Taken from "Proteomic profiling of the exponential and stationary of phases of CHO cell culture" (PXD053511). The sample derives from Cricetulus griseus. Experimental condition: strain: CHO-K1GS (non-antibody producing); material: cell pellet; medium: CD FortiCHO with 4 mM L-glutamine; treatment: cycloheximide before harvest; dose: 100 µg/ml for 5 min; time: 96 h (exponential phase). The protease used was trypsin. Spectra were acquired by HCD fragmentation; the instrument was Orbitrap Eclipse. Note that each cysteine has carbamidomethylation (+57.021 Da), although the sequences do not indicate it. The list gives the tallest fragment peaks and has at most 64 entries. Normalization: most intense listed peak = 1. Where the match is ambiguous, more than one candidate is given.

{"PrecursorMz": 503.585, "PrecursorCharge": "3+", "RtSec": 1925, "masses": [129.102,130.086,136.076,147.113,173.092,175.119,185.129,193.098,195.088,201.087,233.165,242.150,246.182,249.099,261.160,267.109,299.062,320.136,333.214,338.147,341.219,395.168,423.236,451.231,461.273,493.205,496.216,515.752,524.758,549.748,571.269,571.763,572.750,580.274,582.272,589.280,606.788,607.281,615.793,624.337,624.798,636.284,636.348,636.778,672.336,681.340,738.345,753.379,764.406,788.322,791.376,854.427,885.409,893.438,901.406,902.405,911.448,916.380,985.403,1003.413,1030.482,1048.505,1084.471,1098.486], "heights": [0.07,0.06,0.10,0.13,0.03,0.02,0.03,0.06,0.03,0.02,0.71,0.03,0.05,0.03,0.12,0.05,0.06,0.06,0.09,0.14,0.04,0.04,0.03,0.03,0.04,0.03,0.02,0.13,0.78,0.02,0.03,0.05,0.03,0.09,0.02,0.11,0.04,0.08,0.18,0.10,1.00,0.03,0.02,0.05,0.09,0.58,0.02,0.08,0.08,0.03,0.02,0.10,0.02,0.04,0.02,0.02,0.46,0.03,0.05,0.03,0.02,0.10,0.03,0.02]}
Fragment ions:
- y1, 147.113
- y2, 246.182
- y3, 333.214
- y4, 461.273
- y5, 624.337
- y6, 753.379
- y7, 854.427
- y8, 911.448
- y9, 1048.505
- y9(2+), 524.758
- y10(2+), 589.280
- y11(2+), 624.798
- y12(2+), 681.340
- b2, 261.160
- b8, 885.409
- y1-18, 129.102
- y1-17, 130.086
- y8-18, 893.438
- y9-18(2+), 515.752
- y10-18(2+), 580.274
- y11-18(2+), 615.793
- y12-18(2+), 672.336
- a2, 233.165
- internal-AE-28, 173.092
- internal-LA, 185.129
- internal-HG, 195.088
- internal-AE, 201.087
- internal-EH-18, 249.099
- internal-EH, 267.109
- internal-AEH-18, 320.136
- internal-AEH, 338.147
- internal-AEHG, 395.168
- internal-LAEH, 451.231
- immonium Y, 136.076
Call: FLAEHGTEYQSVK
Confidence: 0.99
Modifications: none | Calculated mass: 1507.7307 Da | Bonds covered: 12 of 12 | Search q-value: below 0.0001 | Order not shown by the fragments: none